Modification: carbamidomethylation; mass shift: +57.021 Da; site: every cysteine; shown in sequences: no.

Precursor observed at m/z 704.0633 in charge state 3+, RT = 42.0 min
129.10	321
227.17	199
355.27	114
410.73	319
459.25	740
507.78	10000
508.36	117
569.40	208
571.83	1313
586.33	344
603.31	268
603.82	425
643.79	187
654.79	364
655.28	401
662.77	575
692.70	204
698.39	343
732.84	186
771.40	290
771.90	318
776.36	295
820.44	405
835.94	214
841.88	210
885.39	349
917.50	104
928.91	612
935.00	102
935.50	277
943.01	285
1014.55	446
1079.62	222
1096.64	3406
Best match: KILTLGLNQDPPPHPSNLR
Certainty: good
Close rivals: none in contention
Mods: none | Elemental formula: C94H156N28O27 | Error: -0.7 ppm | Share of listed intensity explained: 73% | Cleavages seen: 7 of 18 | Protein: Rabenosyn-5 (RBSN, Q9H1K0) | Position in protein: 335-353 | Measured neutral mass: 2109.168 Da
Marked peaks:
ion	m/z
int IL	227.17
b3	355.27
y7++	410.73
y8++	459.25
y9++	507.78
b5	569.40
y5	586.33
p-NH3+++	698.39
y14++	771.40
y14++ isotope	771.90
y7	820.44
y8	917.50
y17++	935.00
y9	1014.55
b10-NH3	1079.62
b10	1096.64

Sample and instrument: Sample: Homo sapiens. Enzymatic digestion was performed using trypsin. Fragmentation was carried out by HCD.